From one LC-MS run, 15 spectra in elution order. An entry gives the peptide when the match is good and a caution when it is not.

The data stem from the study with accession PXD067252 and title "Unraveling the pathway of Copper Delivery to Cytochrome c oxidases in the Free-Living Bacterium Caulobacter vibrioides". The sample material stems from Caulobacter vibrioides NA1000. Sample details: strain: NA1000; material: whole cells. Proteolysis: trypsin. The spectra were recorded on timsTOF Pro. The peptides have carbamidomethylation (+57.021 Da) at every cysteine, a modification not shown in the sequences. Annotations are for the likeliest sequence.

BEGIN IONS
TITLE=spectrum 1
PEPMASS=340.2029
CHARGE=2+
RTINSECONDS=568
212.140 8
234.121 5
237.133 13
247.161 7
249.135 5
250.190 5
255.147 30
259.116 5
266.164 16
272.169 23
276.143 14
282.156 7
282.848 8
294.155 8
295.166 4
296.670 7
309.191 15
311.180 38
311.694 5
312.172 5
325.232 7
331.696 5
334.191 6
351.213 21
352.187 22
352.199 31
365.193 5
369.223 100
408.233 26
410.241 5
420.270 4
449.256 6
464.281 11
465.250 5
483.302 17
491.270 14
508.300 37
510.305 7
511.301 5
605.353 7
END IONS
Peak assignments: no ion series assigned
Candidates: unknown

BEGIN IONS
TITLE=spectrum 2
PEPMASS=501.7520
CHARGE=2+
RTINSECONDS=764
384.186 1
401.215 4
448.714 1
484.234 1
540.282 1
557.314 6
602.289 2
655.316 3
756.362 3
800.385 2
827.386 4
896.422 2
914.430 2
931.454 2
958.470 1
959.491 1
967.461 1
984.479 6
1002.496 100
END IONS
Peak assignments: no ion series assigned
Candidates: no peptide assigned

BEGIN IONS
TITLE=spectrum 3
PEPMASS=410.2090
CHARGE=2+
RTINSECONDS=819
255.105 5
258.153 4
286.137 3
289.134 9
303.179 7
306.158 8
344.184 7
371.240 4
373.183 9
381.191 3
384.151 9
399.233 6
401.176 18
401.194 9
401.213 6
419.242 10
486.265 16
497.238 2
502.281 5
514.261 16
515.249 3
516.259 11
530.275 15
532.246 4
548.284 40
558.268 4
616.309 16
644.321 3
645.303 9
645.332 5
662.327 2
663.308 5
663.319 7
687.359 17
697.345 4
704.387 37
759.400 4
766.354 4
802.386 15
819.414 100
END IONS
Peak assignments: no ion series assigned
Candidates: not identified

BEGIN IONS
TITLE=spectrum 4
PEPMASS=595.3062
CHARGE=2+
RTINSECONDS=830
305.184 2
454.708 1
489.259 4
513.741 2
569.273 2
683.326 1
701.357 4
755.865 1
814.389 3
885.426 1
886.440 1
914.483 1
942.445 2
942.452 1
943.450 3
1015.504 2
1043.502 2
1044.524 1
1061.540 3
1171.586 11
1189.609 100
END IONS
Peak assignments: no ion series assigned
Candidates: no peptide assigned

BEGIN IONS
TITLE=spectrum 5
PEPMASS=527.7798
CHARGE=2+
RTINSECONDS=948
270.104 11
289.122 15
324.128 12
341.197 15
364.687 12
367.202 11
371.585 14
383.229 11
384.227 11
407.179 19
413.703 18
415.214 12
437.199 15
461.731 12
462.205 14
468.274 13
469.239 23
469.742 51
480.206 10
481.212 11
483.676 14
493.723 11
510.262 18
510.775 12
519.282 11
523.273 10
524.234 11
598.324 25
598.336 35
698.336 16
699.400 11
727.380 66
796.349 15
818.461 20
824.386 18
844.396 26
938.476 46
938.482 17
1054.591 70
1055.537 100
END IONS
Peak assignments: no ion series assigned
Candidates: no peptide assigned

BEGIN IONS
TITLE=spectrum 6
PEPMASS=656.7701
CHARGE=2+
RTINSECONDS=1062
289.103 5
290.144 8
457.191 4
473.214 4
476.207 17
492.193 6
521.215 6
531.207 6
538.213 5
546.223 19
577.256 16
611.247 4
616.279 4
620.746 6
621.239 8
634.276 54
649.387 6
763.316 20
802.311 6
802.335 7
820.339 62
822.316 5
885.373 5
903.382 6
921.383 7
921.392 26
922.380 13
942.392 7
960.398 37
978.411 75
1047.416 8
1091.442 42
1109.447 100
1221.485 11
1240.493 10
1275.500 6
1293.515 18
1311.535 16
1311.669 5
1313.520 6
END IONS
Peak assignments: 290.144 = y2; 476.207 = y4; 577.256 = y5; 634.276 = y6; 763.316 = y7; 820.339 = y8; 921.392 = y9; 978.411 = y10; 1109.447 = y11; 1240.493 = y12; 620.746 = y12(2+); 492.193 = b5; 802.335 = y8-18; 903.382 = y9-18; 960.398 = y10-18; 1091.442 = y11-18; 546.223 = y11-18(2+); 531.207 = b6-18
Candidates:
  AMMGTGEGTGEDR with an M+1 precursor [90%]

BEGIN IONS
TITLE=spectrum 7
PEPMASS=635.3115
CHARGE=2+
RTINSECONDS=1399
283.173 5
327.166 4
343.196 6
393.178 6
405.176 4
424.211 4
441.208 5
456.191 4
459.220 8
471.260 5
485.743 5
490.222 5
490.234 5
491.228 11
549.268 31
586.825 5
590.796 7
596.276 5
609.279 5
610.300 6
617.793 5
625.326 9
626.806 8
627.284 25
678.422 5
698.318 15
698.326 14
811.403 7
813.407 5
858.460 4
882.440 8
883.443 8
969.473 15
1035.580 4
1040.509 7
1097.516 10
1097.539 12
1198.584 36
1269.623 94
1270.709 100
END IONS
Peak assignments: no ion series assigned
Candidates: none found

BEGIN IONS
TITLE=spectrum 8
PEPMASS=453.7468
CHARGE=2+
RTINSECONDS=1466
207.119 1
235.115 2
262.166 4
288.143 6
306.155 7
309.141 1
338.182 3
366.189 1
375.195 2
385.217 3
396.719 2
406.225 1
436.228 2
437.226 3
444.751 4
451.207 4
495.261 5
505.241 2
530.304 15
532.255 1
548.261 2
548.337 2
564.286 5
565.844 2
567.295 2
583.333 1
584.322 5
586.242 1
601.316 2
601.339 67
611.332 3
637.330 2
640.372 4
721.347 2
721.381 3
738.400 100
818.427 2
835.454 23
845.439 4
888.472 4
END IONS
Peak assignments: no ion series assigned
Candidates: no peptide assigned

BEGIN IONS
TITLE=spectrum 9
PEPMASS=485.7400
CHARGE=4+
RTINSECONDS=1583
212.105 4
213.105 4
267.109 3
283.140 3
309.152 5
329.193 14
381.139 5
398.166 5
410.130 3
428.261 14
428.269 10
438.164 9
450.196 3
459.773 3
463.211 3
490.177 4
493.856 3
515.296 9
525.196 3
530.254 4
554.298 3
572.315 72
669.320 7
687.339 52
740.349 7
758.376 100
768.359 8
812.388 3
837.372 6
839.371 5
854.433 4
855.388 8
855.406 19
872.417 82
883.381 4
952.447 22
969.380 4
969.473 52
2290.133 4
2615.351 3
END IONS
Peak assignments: no ion series assigned
Candidates: unknown

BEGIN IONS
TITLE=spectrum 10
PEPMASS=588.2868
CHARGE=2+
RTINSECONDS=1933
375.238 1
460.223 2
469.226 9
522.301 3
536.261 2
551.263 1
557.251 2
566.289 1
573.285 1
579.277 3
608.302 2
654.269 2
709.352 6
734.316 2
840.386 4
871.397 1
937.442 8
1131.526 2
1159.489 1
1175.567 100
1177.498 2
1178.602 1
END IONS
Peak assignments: no ion series assigned
Candidates: not identified

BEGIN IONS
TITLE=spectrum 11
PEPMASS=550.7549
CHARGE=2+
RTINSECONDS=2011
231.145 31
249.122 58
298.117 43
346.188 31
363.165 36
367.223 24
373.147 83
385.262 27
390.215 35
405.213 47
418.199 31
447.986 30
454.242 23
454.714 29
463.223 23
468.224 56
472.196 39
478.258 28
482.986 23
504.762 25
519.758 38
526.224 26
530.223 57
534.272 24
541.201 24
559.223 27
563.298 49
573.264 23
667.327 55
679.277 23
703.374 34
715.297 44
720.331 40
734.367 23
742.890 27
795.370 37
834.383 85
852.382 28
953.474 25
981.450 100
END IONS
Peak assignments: no ion series assigned
Candidates: no peptide assigned

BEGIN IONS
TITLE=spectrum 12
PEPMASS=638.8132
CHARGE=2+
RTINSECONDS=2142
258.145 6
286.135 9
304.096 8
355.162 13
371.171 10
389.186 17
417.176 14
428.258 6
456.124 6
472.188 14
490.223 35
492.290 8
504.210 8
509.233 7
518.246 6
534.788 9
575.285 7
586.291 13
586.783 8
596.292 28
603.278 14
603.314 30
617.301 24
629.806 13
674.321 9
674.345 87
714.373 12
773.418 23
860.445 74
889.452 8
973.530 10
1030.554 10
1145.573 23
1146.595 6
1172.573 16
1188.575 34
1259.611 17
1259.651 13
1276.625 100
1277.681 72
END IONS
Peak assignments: no ion series assigned
Candidates: no peptide assigned

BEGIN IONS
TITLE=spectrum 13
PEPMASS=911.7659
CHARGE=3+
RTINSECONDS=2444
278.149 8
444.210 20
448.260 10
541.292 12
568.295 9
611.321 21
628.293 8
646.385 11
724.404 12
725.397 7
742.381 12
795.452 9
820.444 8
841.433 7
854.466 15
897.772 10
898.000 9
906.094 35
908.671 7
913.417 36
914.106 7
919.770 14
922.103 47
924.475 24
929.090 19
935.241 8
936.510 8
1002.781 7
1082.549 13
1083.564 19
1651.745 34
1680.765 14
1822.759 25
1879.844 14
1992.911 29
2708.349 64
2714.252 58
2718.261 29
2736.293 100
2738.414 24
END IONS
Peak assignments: no ion series assigned
Candidates: unknown
Part of the spectrum fits: AEKDPSILNNPQNEEEEALYAVMK (3+, m/z 911.44): 444.210 = b4; 448.260 = y4; 611.321 = y5; 628.293 = b6; 724.404 = y6; 854.466 = b8; 1082.549 = b10

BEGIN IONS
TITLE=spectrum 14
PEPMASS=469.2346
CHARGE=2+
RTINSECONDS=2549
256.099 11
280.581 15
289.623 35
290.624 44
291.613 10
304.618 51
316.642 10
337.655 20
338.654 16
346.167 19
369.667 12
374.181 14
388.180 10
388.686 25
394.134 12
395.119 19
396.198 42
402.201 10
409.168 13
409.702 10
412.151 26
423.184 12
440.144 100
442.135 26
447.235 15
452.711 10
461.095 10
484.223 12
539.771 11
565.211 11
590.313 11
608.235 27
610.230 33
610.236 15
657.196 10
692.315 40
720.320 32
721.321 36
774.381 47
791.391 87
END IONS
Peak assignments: no ion series assigned
Candidates: not identified

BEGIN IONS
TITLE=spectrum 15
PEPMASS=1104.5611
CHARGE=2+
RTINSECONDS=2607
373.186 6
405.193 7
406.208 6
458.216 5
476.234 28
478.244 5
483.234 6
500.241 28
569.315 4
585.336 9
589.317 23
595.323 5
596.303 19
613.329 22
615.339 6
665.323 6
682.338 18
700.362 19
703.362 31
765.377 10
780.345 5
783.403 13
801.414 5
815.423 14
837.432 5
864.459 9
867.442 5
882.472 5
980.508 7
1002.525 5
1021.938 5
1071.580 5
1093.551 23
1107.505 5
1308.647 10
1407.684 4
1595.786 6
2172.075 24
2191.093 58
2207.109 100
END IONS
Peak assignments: no ion series assigned
Candidates: unidentified